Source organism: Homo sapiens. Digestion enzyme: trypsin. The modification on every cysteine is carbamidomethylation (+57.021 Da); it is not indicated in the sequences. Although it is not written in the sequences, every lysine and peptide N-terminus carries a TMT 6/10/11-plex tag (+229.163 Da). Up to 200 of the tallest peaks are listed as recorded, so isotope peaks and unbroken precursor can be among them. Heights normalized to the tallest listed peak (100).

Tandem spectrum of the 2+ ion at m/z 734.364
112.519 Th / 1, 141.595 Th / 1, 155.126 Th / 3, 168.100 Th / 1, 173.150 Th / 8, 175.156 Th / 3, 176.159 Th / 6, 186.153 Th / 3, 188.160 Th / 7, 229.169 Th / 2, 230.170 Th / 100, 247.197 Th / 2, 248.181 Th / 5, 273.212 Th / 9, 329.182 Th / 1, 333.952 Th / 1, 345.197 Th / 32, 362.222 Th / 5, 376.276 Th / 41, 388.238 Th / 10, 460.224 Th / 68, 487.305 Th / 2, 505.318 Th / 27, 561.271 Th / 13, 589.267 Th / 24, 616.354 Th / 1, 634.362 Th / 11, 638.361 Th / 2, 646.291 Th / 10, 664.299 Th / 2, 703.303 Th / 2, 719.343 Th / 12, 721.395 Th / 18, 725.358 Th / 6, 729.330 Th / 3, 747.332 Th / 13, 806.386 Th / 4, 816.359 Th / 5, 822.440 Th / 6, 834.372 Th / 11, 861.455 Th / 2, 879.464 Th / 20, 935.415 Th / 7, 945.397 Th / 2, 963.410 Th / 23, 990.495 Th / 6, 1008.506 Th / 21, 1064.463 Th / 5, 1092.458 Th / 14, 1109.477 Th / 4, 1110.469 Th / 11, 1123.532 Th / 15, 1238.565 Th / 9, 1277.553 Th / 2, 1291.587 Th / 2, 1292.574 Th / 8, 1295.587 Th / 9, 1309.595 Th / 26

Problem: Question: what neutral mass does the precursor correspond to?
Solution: Result 1466.713 Da; calc: (m/z − 1.00728) × 2.

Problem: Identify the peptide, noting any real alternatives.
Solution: DDEGTSEEK (prob. 99%)

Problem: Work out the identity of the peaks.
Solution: 230.17 [whole tag]; 345.20 [b1]; 376.28 [y1]; 460.22 [b2]; 487.31 [y2-H2O]; 505.32 [y2]; 561.27 [a3]; 589.27 [b3]; 616.35 [y3-H2O]; 634.36 [y3]; 646.29 [b4]; 719.34 [a5]; 721.40 [y4]; 725.36 [parent-H2O 2+]; 729.33 [b5-H2O]; 747.33 [b5]; 816.36 [b6-H2O]; 822.44 [y5]; 834.37 [b6]; 861.46 [y6-H2O]; 879.46 [y6]; 935.42 [a7]; 945.40 [b7-H2O]; 963.41 [b7]; 990.50 [y7-H2O]; 1008.51 [y7]; 1064.46 [a8]; 1092.46 [b8]; 1123.53 [y8]

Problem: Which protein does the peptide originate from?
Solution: Tyrosine-protein kinase JAK1 (JAK1, P23458), residues 607 to 615.